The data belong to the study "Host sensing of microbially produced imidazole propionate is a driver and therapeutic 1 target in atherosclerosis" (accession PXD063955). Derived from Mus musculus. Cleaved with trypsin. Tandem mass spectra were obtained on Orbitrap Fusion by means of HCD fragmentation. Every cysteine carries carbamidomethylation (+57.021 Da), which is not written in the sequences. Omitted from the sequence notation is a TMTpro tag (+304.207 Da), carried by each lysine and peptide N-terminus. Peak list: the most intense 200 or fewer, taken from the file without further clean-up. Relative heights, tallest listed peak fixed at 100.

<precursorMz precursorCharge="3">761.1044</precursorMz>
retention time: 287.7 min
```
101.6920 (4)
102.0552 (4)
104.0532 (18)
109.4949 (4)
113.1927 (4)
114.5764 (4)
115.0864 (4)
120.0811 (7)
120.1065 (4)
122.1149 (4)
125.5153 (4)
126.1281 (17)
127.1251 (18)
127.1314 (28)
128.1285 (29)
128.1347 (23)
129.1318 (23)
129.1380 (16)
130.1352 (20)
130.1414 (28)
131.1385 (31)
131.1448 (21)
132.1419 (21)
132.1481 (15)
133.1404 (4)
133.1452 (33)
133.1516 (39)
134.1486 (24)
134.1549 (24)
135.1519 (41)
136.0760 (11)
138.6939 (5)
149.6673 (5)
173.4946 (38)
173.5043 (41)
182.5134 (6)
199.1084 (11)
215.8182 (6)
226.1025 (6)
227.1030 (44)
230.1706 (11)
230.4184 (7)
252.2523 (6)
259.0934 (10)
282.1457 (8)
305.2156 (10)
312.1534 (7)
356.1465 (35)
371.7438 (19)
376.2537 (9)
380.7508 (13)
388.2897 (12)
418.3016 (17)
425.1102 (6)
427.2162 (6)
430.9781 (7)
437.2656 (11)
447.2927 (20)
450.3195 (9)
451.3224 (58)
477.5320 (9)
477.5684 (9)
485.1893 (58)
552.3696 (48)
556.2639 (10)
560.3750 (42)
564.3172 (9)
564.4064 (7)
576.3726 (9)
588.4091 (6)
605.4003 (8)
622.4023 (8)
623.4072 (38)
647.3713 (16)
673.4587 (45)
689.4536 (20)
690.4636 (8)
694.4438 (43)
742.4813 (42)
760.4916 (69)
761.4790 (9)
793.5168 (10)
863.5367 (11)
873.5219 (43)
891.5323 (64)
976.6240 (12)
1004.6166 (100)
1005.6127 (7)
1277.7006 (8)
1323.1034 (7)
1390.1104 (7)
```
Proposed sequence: AAILSMLPEEEVAATK
Match confidence: 99%
Formula: C89[13C]14H175N19[15N]4O31S; Monoisotopic mass: 2280.2896 Da; Cleavages seen: 11 of 15; Species: Mus musculus; Order not fixed by the main ion series: S5-M6, P8-E11
Peak assignments:
451.3224: y1
552.3696: y2
623.4072: y3
694.4438: y4
793.5168: y5
1277.7006: y9
376.2537: b1
447.2927: b2
560.3750: b3
673.4587: b4
891.5323: b6
1004.6166: b7
605.4003: y3-H2O
742.4813: b5-H2O
873.5219: b6-H2O
863.5367: a6
976.6240: a7
199.1084: internal-PE-CO
227.1030: internal-PE
259.0934: internal-EE
356.1465: internal-PEE
485.1893: internal-PEEE
102.0552: imm E
104.0532: imm M
305.2156: whole tag
126.1281: tag reporter
127.1251: tag reporter
127.1314: tag reporter
128.1285: tag reporter
128.1347: tag reporter
129.1318: tag reporter
129.1380: tag reporter
130.1352: tag reporter
130.1414: tag reporter
131.1385: tag reporter
131.1448: tag reporter
132.1419: tag reporter
132.1481: tag reporter
133.1404: tag reporter
133.1452: tag reporter
133.1516: tag reporter
134.1486: tag reporter
134.1549: tag reporter
135.1519: tag reporter
1005.6127: b7 M+1